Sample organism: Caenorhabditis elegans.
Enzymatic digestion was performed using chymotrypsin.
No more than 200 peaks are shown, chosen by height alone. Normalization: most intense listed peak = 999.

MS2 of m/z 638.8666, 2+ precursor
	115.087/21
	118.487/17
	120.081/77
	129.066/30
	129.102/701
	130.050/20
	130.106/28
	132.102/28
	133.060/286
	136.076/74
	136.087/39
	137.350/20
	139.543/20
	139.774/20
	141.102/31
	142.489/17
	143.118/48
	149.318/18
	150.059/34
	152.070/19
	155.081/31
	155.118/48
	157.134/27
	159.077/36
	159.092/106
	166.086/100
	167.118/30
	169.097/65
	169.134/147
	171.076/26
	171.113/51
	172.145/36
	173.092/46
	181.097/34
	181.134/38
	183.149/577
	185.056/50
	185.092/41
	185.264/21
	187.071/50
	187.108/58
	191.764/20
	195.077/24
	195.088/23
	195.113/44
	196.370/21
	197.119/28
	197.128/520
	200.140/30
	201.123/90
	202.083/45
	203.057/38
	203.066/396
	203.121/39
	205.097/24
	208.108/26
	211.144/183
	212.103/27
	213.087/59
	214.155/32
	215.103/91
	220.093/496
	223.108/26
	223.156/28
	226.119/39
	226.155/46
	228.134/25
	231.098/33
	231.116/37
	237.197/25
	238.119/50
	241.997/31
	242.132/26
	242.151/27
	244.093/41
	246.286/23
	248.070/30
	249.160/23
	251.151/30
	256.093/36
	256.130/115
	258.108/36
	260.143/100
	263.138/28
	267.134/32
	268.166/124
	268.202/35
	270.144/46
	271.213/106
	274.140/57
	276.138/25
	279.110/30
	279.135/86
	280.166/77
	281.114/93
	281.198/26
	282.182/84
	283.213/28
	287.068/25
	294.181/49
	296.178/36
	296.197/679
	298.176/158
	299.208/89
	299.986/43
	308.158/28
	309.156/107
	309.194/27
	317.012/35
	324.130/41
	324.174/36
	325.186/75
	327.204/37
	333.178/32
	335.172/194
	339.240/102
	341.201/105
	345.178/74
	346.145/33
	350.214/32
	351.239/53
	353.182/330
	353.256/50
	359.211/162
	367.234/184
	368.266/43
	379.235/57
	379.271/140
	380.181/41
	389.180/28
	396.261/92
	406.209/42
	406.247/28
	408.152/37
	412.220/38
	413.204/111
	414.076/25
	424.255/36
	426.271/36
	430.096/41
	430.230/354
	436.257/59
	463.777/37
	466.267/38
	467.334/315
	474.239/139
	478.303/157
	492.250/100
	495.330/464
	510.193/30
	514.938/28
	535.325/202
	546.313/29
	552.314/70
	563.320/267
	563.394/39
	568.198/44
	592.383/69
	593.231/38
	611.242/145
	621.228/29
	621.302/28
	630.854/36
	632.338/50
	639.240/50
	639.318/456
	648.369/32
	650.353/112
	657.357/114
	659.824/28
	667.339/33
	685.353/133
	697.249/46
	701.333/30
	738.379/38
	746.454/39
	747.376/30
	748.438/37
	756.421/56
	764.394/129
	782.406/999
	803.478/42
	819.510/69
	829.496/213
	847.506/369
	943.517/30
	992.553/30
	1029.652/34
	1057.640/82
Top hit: KAPVVPPGTPISN
How sure: 0.99
PTMs: none
Elemental formula: C58H97N15O17
Precursor mass error: -0.0 ppm
Share of listed intensity explained: 43%
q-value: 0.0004
Species: Caenorhabditis elegans
Peptide ends: one end was not made by the enzyme
Order taken from the database: K1-A2, P3-V4, P7-G8
Marked peaks: y1 = 133.060, y2 = 220.093, y3 = 333.178, y4 = 430.230, y7 = 685.353, y8 = 782.406, b2 = 200.140, b4 = 396.261, b5 = 495.330, b6 = 592.383, b8 = 746.454, b9 = 847.506, b9++ = 424.255, b11 = 1057.640, y2-H2O = 202.083, y2-NH3 = 203.066, y4-H2O = 412.220, y4-NH3 = 413.204, y7-H2O = 667.339, y8-H2O = 764.394, b3-NH3 = 280.166, b4-NH3 = 379.235, b5-NH3 = 478.303, b9-H2O = 829.496, b10-H2O++ = 463.777, a2 = 172.145, a4 = 368.266, a5 = 467.334, a9 = 819.510, a11 = 1029.652, int. PGT-H2O = 238.119, int. PGT = 256.130, int. APV = 268.166, int. VPP = 294.181, int. PVV = 296.197, int. PIS = 298.176, int. PPGT = 353.182, int. APVV = 367.234, int. PGTPI = 466.267, int. PPGTPI = 563.320